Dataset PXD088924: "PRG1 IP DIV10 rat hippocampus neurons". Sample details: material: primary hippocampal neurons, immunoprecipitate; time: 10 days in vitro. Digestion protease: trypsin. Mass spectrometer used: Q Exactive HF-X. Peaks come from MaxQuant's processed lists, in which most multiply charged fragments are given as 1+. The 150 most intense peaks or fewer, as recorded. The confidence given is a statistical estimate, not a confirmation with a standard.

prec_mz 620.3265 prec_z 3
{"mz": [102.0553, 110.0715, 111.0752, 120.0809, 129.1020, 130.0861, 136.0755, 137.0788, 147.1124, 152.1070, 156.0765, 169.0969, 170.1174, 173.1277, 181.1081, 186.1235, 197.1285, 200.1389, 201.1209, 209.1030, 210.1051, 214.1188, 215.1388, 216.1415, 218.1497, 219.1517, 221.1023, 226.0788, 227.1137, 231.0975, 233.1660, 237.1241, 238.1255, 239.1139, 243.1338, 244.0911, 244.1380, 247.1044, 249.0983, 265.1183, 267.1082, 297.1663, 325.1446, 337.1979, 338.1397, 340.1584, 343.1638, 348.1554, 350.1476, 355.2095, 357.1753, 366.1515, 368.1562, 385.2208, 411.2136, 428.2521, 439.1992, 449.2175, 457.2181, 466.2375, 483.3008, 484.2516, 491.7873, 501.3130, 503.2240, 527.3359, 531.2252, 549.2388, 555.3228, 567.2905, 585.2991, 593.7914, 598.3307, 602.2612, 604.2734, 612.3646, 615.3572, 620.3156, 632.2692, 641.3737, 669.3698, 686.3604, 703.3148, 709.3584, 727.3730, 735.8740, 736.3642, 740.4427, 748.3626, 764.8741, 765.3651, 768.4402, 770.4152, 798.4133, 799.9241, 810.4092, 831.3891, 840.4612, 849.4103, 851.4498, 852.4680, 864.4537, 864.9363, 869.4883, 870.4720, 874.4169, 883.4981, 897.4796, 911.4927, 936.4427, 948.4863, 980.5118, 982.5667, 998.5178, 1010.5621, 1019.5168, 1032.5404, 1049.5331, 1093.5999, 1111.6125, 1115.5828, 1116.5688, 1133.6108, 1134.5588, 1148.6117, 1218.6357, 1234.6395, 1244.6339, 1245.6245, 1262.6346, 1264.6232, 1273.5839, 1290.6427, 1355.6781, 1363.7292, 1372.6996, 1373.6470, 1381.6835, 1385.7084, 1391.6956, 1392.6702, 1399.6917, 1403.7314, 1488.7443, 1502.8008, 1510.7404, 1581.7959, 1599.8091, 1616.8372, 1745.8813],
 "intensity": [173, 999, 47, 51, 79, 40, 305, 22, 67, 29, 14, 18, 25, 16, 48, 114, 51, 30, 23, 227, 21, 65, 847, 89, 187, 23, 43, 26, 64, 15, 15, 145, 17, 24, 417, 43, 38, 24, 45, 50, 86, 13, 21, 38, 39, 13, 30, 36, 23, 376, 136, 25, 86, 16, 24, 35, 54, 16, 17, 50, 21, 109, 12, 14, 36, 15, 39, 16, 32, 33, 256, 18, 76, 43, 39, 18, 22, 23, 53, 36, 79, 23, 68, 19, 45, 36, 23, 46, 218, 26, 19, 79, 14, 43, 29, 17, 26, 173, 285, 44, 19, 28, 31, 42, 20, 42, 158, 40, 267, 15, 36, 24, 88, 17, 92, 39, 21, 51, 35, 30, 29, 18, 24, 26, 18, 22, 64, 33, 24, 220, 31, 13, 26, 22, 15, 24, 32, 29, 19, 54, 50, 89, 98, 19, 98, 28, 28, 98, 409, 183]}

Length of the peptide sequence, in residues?
It has 16 residues.

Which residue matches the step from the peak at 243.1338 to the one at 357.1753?
The gap is 114.0415, which matches asparagine (N), residue mass 114.0429.

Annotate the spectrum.
| m/z | ion |
|---|---|
| 147.1124 | y1 |
| 218.1497 | y2 |
| 355.2095 | y3 |
| 484.2516 | y4 |
| 585.2991 | y5 |
| 748.3626 | y6 |
| 849.4103 | y7 |
| 948.4863 | y8 |
| 1019.5168 | y9 |
| 1290.6427 | y11 |
| 1403.7314 | y12 |
| 1502.8008 | y13 |
| 1616.8372 | y14 |
| 1745.8813 | y15 |
| 243.1338 | b2 |
| 357.1753 | b3 |
| 840.4612 | b7 |
| 911.4927 | b8 |
| 1010.5621 | b9 |
| 1111.6125 | b10 |
| 129.1020 | y1-H2O |
| 130.0861 | y1-NH3 |
| 200.1389 | y2-H2O |
| 201.1209 | y2-NH3 |
| 337.1979 | y3-H2O |
| 466.2375 | y4-H2O |
| 567.2905 | y5-H2O |
| 1385.7084 | y12-H2O |
| 1599.8091 | y14-NH3 |
| 799.9241 | y14-H2O++ |
| 864.9363 | y15-NH3++ |
| 1093.5999 | b10-H2O |
| 215.1388 | a2 |
| 883.4981 | a8 |
| 982.5667 | a9 |
| 181.1081 | int. HA-CO |
| 186.1235 | int. NV-CO |
| 209.1030 | int. HA |
| 214.1188 | int. NV |
| 231.0975 | int. TE |
| 237.1241 | int. TY-CO |
| 239.1139 | int. EH-CO |
| 244.0911 | int. EN |
| 249.0983 | int. EH-H2O |
| 265.1183 | int. TY |
| 267.1082 | int. EH |
| 343.1638 | int. ENV |
| 350.1476 | int. TEH-H2O |
| 368.1562 | int. TEH |
| 385.2208 | int. IRD |
| 483.3008 | int. NVIR |
| 102.0553 | imm E |
| 110.0715 | imm H |
| 136.0755 | imm Y |
| 111.0752 | imm H isotope |
| 137.0788 | imm Y isotope |
| 210.1051 | int. HA isotope |
| 216.1415 | a2 isotope |
| 219.1517 | y2 isotope |
| 238.1255 | int. TY-CO isotope |
| 244.1380 | b2 isotope |

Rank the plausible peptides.
1. LENVIRDAVTYTEHAK (99%)

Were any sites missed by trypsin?
1, on the C-terminal side of R6.